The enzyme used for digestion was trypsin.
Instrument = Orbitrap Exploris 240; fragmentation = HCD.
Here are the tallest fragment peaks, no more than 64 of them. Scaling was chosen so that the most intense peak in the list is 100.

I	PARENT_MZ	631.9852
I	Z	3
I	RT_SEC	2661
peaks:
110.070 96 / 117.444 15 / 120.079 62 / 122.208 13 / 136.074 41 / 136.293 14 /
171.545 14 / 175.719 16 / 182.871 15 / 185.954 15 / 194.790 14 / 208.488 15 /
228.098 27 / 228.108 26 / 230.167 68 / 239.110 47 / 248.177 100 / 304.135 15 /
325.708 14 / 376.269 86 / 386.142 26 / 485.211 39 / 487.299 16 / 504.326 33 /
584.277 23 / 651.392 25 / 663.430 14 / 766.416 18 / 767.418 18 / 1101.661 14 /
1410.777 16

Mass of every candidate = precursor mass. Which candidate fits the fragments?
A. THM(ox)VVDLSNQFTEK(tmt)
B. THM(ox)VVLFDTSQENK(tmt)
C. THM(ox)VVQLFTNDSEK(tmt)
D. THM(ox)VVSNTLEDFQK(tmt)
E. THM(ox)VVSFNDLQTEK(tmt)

(D)
b and y ions that find a matching peak: 5 for A, 5 for B, 5 for C, 8 for D and 5 for E.

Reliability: 0.99
Fragment assignments:
110.070,H immonium
120.079,F immonium
230.167,tag ion
239.110,b2
376.269,y1
386.142,b3
485.211,b4
487.299,y2-NH3
504.326,y2
584.277,b5
651.392,y3
766.416,y4